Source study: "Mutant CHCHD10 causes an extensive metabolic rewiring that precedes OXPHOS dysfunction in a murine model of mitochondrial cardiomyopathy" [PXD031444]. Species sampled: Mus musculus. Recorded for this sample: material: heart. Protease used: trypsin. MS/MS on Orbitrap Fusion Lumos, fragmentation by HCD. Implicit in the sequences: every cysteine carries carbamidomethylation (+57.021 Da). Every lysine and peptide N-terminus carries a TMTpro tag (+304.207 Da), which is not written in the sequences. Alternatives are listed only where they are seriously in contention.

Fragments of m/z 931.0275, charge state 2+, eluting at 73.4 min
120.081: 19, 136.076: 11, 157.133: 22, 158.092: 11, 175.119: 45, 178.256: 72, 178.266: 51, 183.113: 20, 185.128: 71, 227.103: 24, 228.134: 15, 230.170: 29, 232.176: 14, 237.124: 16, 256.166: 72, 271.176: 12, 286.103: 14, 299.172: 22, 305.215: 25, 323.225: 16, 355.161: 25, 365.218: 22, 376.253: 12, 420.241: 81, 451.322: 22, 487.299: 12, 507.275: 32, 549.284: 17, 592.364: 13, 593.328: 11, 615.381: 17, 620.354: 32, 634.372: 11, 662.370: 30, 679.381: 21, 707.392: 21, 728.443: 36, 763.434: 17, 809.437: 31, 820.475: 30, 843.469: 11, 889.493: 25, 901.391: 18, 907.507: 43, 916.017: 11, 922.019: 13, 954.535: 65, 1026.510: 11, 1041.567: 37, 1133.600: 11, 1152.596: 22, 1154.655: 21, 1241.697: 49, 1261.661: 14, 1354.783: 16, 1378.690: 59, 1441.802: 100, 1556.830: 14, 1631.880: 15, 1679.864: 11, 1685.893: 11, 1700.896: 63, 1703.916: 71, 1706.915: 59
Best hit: DSISLSPEQLAQLR
Certainty: 99%
Elemental formula: C74[13C]7H138N20[15N]2O27
Calculated monoisotopic mass: 1860.0277 Da
Precursor mass error: +6.8 ppm
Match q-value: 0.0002
Measured neutral mass: 1860.040 Da
Order not shown by the fragments: P7-E8, A11-L13
Peak annotations:
mz,ion
1441.802,y13
420.241,b1
954.535,y8
1241.697,y11
175.119,y1
907.507,b6
1041.567,y9
728.443,y6
620.354,b3
507.275,b2
820.475,b5
305.215,cleaved tag
889.493,b6-H2O
355.161,int PEQ
707.392,b4
1154.655,y10
1354.783,y12
1556.830,b12-NH3
1261.661,b9
922.019,prec-H2O++
592.364,a3
271.176,y2-NH3
487.299,y4
158.092,y1-NH3
1133.600,b8